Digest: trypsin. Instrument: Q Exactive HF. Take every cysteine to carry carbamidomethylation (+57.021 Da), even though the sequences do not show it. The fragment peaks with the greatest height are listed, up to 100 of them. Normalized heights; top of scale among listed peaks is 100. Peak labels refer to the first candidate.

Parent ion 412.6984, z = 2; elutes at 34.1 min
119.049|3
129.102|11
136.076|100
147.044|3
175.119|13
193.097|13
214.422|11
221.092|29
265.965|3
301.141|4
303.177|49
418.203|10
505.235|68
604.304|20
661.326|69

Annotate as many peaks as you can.
immonium Y = 136.08, y7 = 661.33, y5 = 505.24, y3 = 303.18, b2 = 221.09, y6 = 604.30, y1 = 175.12, a2 = 193.10, y4 = 418.20

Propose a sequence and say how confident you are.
{"YGVSDGAR": 0.99}

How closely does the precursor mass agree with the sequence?
Theory gives m/z 412.6985; the error is then -0.2 ppm.

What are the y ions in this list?
y1, y3, y4, y5, y6 and y7.

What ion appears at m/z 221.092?
m/z 221.092 = b2; the first 2 residues (YG), charge 1+.

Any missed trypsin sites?
None.